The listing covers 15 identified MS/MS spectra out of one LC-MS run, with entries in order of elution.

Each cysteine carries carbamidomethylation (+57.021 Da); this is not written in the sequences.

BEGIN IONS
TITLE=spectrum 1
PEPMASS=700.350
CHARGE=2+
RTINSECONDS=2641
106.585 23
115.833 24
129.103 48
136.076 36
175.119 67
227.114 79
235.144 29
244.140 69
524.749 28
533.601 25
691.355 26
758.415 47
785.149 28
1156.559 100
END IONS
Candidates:
* SRPEGDEAQAIAR	0.90
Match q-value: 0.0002; Precursor neutral mass: 1398.685 Da
Peaks accounted for: y1 175.12, b2-NH3 227.11, b2 244.14, precursor-H2O++ 691.36, y7 758.42, y11 1156.56

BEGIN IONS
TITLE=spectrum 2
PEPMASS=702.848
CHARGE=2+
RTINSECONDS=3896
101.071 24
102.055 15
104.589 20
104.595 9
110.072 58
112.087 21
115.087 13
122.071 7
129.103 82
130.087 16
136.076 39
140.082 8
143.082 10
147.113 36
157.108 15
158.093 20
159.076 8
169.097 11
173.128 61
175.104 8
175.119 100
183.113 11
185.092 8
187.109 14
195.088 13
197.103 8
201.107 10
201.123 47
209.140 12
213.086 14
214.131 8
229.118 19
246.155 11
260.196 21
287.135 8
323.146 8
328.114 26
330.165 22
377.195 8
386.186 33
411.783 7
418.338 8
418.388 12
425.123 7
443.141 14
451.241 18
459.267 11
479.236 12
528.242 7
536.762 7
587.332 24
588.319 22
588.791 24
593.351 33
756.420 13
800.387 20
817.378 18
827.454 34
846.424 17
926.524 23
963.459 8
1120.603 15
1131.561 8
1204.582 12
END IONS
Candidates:
* LDGRYPDEAAAAR	0.99
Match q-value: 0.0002; Precursor neutral mass: 1403.681 Da
Peaks accounted for: imm E 102.06, imm R-NH3 112.09, imm Y 136.08, y1-H2O 157.11, y1-NH3 158.09, y1 175.12, a2 201.12, b2 229.12, y2 246.16, internal-GRY 377.20, y5 459.27, y6 588.32, y11++ 588.79, y8 800.39, b7 817.38, y9 963.46
Likely co-fragmented peptide: GVQGHVAYPHLAR [z=2] - b5 479.24, y5 593.35, y6 756.42, y7 827.45, y8 926.52, y10 1120.60

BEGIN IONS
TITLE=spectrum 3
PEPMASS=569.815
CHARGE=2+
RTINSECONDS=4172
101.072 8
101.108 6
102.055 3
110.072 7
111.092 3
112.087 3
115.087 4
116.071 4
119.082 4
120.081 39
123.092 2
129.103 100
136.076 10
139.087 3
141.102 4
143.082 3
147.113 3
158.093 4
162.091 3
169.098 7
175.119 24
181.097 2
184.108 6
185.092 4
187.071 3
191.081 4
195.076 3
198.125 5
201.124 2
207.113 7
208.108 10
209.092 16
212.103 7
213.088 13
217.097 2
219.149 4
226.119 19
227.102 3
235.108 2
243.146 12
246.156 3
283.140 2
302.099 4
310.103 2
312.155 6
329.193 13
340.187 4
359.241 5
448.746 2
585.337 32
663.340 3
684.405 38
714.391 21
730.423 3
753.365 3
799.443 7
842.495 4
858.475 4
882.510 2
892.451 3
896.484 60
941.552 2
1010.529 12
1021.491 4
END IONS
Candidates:
* KNPDVPELAR	0.99
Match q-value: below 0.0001; Precursor neutral mass: 1137.615 Da
Peaks accounted for: a1 101.11, imm E 102.06, imm R-NH3 112.09, y1-NH3 158.09, y1 175.12, b2-NH3 226.12, b2 243.15, y2 246.16, internal-PDV 312.16, internal-PEL 340.19, y3 359.24, y8++ 448.75, y5 585.34, y6 684.41, y8 896.48, y9 1010.53

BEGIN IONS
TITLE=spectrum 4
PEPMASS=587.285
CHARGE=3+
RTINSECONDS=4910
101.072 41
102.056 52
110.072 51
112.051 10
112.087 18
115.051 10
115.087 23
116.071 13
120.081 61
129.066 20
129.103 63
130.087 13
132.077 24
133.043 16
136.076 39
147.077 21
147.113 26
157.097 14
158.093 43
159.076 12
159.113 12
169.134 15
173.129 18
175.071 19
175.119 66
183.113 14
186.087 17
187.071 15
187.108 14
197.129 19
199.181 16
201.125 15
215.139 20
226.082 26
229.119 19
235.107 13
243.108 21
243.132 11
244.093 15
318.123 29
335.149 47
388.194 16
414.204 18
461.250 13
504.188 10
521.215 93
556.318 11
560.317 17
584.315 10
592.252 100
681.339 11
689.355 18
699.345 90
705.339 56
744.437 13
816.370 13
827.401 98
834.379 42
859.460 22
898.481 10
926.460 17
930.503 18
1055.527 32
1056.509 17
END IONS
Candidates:
* SSGRPVDQVELAGECR	0.99
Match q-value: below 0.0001; Precursor neutral mass: 1758.833 Da
Peaks accounted for: imm Q 101.07, imm E 102.06, imm R-NH3 112.09, internal-AG 129.07, imm C(cam) 133.04, a2 147.08, y1-NH3 158.09, internal-GE-CO 159.08, internal-PV-CO 169.13, b2 175.07, y1 175.12, b4-NH3++ 186.09, internal-GE 187.07, internal-PV 197.13, internal-VE-CO 201.13, internal-VE 229.12, internal-DQ 244.09, y2-NH3 318.12, y2 335.15, b4 388.19, b8++ 414.20, y4-NH3 504.19, y4 521.22, a6 556.32, b6 584.32, y5 592.25, b7-H2O 681.34, b7 699.35, y6 705.34, y7-H2O 816.37, b8 827.40, y7 834.38, a9 898.48, b9 926.46

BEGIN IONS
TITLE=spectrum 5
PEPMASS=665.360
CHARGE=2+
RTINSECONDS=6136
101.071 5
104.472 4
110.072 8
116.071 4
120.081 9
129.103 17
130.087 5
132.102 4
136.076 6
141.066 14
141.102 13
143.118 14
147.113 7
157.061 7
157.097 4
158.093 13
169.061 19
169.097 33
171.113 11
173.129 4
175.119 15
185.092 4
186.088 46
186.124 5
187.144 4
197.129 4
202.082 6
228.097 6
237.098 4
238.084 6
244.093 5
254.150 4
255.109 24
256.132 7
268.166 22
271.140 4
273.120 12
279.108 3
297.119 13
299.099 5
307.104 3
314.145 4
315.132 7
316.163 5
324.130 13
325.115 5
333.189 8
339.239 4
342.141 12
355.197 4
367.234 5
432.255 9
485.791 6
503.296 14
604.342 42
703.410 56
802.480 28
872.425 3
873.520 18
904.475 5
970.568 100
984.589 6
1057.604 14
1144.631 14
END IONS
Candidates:
* ANSSPAVVTAVTGR	0.99
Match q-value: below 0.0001; Precursor neutral mass: 1328.705 Da
Peaks accounted for: internal-PA-CO 141.10, internal-AV-CO 143.12, internal-SP-CO 157.10, a2 158.09, b2-NH3 169.06, internal-PA 169.10, internal-AV 171.11, y1 175.12, internal-SP 185.09, b2 186.09, internal-NS 202.08, b3-H2O 255.11, internal-SPA 256.13, internal-PAV 268.17, b3 273.12, y3-NH3 316.16, y3 333.19, b4-H2O 342.14, internal-SPAV 355.20, internal-PAVV 367.23, y4 432.26, y10++ 485.79, y5 503.30, y6 604.34, y7 703.41, y8 802.48, y9 873.52, y10 970.57, y11 1057.60, y12 1144.63

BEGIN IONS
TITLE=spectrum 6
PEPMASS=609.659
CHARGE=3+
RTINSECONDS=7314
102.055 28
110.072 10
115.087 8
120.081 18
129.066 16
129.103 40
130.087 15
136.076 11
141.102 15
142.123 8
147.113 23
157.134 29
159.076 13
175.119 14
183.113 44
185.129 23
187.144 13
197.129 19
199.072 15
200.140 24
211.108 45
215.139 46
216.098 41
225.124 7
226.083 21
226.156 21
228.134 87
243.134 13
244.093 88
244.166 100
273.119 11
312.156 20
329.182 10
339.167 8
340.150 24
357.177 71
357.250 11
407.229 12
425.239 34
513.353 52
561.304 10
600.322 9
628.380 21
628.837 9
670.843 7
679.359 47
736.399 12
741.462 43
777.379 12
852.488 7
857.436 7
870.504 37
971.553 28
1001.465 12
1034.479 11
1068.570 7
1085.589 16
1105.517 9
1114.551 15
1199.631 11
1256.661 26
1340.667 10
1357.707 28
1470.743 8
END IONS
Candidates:
* INEITGNNTELDRLPK	0.99
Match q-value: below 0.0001; Precursor neutral mass: 1825.955 Da
Peaks accounted for: imm E 102.06, y1-H2O 129.10, y1-NH3 130.09, y1 147.11, internal-TG 159.08, internal-IT-CO 187.14, internal-IT-H2O 197.13, a2 200.14, b2-NH3 211.11, internal-IT 215.14, internal-NT 216.10, internal-EI-H2O 225.12, internal-NE-H2O 226.08, y2-H2O 226.16, b2 228.13, internal-EI 243.13, internal-NE 244.09, y2 244.17, internal-TGN 273.12, a3 329.18, b3-H2O 339.17, b3-NH3 340.15, b3 357.18, y3 357.25, y4 513.35, y10++ 600.32, y5 628.38, y11++ 628.84, y12-NH3++ 670.84, y12++ 679.36, y6 741.46, y7-H2O 852.49, y15++ 857.44, y7 870.50, y8 971.55, y9-NH3 1068.57, y9 1085.59, y10 1199.63, y11 1256.66, y12-NH3 1340.67, y12 1357.71

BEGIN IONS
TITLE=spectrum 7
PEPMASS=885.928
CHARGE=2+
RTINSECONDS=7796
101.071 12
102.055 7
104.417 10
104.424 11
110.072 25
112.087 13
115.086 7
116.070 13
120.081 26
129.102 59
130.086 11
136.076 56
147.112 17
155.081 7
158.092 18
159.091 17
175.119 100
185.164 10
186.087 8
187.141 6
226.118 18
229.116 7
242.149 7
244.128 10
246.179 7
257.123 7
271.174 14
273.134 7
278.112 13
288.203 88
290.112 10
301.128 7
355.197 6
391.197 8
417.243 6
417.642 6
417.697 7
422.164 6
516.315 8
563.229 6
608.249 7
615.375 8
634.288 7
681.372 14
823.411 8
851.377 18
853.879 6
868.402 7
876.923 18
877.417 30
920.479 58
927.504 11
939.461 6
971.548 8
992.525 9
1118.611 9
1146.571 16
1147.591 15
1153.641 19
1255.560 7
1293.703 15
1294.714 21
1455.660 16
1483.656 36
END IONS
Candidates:
* GSYNWSRPGYSVELR	0.99
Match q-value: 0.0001; Precursor neutral mass: 1769.841 Da
Peaks accounted for: imm E 102.06, imm R-NH3 112.09, imm Y 136.08, internal-PG 155.08, y1-NH3 158.09, imm W 159.09, y1 175.12, internal-VE 229.12, y2-NH3 271.17, internal-NW-CO 273.13, internal-YN 278.11, y2 288.20, b3-H2O 290.11, internal-NW 301.13, y3 417.24, b4 422.16, y4 516.32, b5 608.25, b7 851.38, precursor-H2O++ 876.92, precursor-NH3++ 877.42, y8 920.48, y10-NH3 1146.57, b11 1255.56, a13 1455.66, b13 1483.66

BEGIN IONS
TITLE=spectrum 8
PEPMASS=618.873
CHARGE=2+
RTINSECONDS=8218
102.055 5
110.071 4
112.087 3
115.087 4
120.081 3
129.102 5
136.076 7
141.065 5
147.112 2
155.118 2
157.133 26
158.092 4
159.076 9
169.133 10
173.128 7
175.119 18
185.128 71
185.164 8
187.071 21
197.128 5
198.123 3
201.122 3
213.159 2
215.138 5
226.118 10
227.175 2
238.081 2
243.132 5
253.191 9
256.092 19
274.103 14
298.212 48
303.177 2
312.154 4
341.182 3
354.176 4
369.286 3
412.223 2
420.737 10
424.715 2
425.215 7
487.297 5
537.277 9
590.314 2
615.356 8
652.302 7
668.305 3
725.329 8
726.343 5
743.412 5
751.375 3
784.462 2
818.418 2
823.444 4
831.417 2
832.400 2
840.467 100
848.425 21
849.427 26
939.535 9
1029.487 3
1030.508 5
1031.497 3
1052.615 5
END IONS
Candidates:
* ALLVPQQALQR	0.99
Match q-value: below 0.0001; Precursor neutral mass: 1235.731 Da
Peaks accounted for: imm R-NH3 112.09, a2 157.13, y1-NH3 158.09, internal-VP-CO 169.13, y1 175.12, b2 185.13, internal-LV-CO 185.16, internal-VP 197.13, internal-PQ-CO 198.12, internal-LV 213.16, internal-PQ 226.12, internal-LL 227.18, b3 298.21, y2 303.18, internal-PQQ 354.18, y7-NH3++ 412.22, y7++ 420.74, internal-PQQA 425.22, y4 487.30, y5 615.36, y6 743.41, y7-NH3 823.44, y7 840.47, y8 939.54, y9 1052.62
Likely co-fragmented peptide: GESLPVDFTNR [z=2] - b2 187.07, b3 274.10, y4 537.28, y5 652.30, y6 751.38, y7 848.43

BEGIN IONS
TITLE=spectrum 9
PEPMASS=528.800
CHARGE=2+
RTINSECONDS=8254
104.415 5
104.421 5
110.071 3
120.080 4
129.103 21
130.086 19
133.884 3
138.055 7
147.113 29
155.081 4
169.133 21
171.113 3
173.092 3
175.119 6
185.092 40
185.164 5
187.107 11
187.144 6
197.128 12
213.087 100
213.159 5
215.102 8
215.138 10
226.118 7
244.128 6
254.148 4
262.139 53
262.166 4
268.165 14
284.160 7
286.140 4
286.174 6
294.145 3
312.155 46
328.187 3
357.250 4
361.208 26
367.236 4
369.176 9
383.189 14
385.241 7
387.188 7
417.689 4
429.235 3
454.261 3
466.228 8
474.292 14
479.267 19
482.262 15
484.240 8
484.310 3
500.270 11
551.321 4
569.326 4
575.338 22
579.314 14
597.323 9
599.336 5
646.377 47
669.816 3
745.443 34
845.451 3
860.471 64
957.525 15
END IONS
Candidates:
* VPDVATLVDK	0.99
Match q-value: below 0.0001; Precursor neutral mass: 1055.585 Da
Peaks accounted for: y1-H2O 129.10, y1-NH3 130.09, y1 147.11, internal-AT-H2O 155.08, a2 169.13, internal-VA 171.11, internal-AT 173.09, internal-PD-CO 185.09, internal-LV-CO 185.16, internal-DV-CO 187.11, internal-TL-CO 187.14, b2 197.13, internal-PD 213.09, internal-LV 213.16, internal-DV 215.10, internal-TL 215.14, y2-H2O 244.13, y2 262.14, internal-ATL-H2O 268.17, a3 284.16, internal-DVA 286.14, internal-ATL 286.17, b3-H2O 294.15, b3 312.16, internal-LVD 328.19, y3 361.21, internal-DVAT 387.19, internal-TLVD 429.24, y4 474.29, y9++ 479.27, b5 482.26, internal-PDVAT 484.24, y5 575.34, internal-PDVATL 597.32, y6 646.38, y7 745.44, y8 860.47, y9 957.53

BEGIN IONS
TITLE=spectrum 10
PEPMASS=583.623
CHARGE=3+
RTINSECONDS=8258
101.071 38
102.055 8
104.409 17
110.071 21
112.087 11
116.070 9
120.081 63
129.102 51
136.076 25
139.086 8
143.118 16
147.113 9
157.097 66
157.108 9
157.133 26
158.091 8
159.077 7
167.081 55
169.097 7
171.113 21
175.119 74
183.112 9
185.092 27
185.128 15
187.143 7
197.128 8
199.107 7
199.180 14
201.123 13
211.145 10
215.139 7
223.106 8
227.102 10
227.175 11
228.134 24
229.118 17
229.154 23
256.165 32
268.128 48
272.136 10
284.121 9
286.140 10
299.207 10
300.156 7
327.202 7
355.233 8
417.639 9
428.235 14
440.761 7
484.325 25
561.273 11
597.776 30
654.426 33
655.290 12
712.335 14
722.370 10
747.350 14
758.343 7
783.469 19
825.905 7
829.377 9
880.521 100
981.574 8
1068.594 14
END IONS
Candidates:
* VGVALDSGGFAVDDRDR	0.90
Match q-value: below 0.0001; Precursor neutral mass: 1747.847 Da
Peaks accounted for: imm R-NH3 112.09, imm F 120.08, a2 129.10, b2-H2O 139.09, b2 157.10, y1-H2O 157.11, y1-NH3 158.09, y1 175.12, internal-GVA 228.13, b3 256.17, y2-H2O 272.14, internal-AVD 286.14, a4 299.21, internal-ALD 300.16, b4 327.20, y3-H2O 428.24, y4 561.27, y11++ 597.78, y12++ 655.29, y14++ 747.35, y6-NH3 758.34, y7-NH3 829.38

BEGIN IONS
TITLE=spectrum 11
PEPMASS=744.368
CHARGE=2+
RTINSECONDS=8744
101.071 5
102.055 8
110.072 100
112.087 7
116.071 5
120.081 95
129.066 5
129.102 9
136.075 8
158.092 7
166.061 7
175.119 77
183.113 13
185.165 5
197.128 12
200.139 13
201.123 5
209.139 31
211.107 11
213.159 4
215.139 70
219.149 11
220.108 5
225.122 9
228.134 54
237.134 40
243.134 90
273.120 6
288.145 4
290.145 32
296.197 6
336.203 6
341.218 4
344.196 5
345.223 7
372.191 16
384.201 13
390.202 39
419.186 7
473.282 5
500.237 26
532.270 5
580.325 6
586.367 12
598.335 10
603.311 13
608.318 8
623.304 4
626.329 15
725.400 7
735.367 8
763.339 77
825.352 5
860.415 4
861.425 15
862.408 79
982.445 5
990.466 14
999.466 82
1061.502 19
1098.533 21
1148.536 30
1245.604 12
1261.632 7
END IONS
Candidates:
* ELFVHVCALEDR	0.99
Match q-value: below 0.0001; Precursor neutral mass: 1486.721 Da
Peaks accounted for: a1 102.06, imm H 110.07, imm R-NH3 112.09, imm F 120.08, y1-NH3 158.09, y1 175.12, internal-VH-CO 209.14, a2 215.14, b2-H2O 225.12, internal-VH 237.13, b2 243.13, y2-NH3 273.12, y2 290.15, internal-VHV 336.20, b3-H2O 372.19, internal-FVH 384.20, b3 390.20, y3 419.19, y8++ 500.24, y4 532.27, a5 598.34, y5 603.31, b5-H2O 608.32, y10++ 623.30, b5 626.33, b6 725.40, precursor-H2O++ 735.37, y6 763.34, y7 862.41, y8-NH3 982.45, y8 999.47, y9 1098.53, y10 1245.60

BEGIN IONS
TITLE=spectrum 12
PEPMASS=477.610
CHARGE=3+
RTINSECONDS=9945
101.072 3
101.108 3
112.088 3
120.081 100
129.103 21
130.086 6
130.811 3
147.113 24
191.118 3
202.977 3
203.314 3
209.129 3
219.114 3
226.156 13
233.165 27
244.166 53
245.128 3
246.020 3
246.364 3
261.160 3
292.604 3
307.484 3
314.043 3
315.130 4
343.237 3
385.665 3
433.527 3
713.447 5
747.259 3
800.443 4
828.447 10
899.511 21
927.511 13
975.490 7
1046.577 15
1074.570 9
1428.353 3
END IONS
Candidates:
* LFADQIRPFVPK	0.90
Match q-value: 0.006; Precursor neutral mass: 1429.808 Da
Peaks accounted for: imm Q 101.07, imm K 101.11, imm R-NH3 112.09, imm F 120.08, y1-H2O 129.10, y1-NH3 130.09, y1 147.11, internal-FA-CO 191.12, internal-FA 219.11, y2-H2O 226.16, a2 233.17, y2 244.17, internal-PF 245.13, b2 261.16, internal-ADQ 315.13, y3 343.24

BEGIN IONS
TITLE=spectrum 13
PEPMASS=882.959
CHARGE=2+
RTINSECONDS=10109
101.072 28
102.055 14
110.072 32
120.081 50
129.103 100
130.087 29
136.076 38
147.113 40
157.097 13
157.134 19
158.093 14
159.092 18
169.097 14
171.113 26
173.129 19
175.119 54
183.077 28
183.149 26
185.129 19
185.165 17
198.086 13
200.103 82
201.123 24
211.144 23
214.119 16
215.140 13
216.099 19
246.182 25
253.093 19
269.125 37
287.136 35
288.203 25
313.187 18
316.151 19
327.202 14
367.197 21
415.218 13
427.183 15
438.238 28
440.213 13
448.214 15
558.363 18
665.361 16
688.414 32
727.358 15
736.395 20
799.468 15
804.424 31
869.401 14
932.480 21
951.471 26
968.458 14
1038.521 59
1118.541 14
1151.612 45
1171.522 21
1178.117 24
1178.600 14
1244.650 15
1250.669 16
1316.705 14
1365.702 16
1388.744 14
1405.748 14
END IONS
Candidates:
* AQSLDVLSSQANLAGYK	0.99
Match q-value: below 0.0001; Precursor neutral mass: 1763.903 Da
Peaks accounted for: imm Q 101.07, y1-H2O 129.10, y1-NH3 130.09, imm Y 136.08, y1 147.11, b2-NH3 183.08, b2 200.10, b3-H2O 269.13, b3 287.14, internal-SLD 316.15, y3 367.20, internal-SLDV 415.22, y4 438.24, y6 665.36, y7 736.40, y10 1038.52, y11 1151.61, y12 1250.67, y13 1365.70

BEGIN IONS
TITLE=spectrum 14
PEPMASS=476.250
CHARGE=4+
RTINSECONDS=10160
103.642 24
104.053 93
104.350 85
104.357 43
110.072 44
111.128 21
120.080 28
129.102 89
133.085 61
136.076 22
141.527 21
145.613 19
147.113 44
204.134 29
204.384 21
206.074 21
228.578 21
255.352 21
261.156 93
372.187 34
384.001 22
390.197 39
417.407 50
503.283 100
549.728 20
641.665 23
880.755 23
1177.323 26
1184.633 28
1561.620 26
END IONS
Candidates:
* KEEFHASILNMVIEGGK	0.90
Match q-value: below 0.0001; Precursor neutral mass: 1900.971 Da
Peaks accounted for: imm M 104.05, imm H 110.07, imm F 120.08, y1-H2O 129.10, y1 147.11, y2 204.13, y3 261.16, y4-H2O 372.19, y4 390.20, y5 503.28

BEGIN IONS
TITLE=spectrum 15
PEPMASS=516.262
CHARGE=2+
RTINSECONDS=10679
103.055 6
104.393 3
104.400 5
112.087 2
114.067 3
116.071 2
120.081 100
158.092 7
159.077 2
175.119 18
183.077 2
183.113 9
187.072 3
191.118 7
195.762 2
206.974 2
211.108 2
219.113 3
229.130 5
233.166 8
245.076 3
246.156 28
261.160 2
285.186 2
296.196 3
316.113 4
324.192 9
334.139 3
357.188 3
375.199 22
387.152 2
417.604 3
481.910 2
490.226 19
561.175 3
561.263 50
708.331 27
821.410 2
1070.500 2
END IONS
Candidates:
* (pyro)-QVLFADEAR	0.99
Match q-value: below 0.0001; Precursor neutral mass: 1030.509 Da
Peaks accounted for: imm R-NH3 112.09, imm F 120.08, y1-NH3 158.09, internal-AD-CO 159.08, y1 175.12, a2 183.11, internal-AD 187.07, internal-FA-CO 191.12, b2 211.11, internal-FA 219.11, y2-NH3 229.13, internal-LF-CO 233.17, internal-DE 245.08, y2 246.16, internal-LF 261.16, a3 296.20, internal-ADE 316.11, b3 324.19, internal-FAD 334.14, y3-H2O 357.19, y3 375.20, internal-ADEA 387.15, y4 490.23, y5 561.26, y6 708.33, y7 821.41

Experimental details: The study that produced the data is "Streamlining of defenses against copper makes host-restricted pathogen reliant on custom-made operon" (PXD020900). Sample from Bordetella bronchiseptica. Experimental condition: material: cells; medium: Stainer-Scholte medium. Cleaved with trypsin. The instrument was Q Exactive.